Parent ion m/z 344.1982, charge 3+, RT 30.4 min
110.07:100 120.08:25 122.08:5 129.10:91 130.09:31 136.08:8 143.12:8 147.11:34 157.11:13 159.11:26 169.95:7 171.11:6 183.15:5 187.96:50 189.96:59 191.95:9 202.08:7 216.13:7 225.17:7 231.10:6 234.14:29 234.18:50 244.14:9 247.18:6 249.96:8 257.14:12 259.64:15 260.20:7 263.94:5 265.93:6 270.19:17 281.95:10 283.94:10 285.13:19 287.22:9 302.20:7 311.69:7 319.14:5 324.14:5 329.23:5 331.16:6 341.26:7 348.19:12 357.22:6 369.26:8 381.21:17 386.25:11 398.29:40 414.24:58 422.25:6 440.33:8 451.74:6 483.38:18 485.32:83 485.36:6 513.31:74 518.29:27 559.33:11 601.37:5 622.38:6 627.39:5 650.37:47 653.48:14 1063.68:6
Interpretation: RSLGVHFSK
Confidence: 99%
Calculated mass: 1029.5720 Da | Error: +0.8 ppm | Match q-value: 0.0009
Peak annotations: 147.11 (y_1); 234.14 (y_2); 381.21 (y_3); 259.64 (y_4++); 244.14 (b_2); 357.22 (b_3); 414.24 (b_4); 513.31 (b_5); 650.37 (b_6); 129.10 (y_1-H2O); 130.09 (y_1-NH3); 216.13 (y_2-H2O); 329.23 (a_3); 386.25 (a_4); 485.32 (a_5); 622.38 (a_6); 110.07 (immonium H); 120.08 (immonium F)

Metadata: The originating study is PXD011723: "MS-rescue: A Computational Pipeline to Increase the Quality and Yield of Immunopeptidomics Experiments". Source organism: Homo sapiens. The sample: strain: Jurkat; material: cells; health: T-cell acute lymphoblastic leukemia; treatment: lysis with Triton X-100; dose: 0.113% (w/v); detergent concentration: high relative to critical micelle concentration; extract: HLA class I immunoprecipitation (W6/32); fraction: pooled odd fractions. No protease digestion was performed before the peptides were measured. Tandem mass spectra were obtained on Orbitrap Fusion Lumos.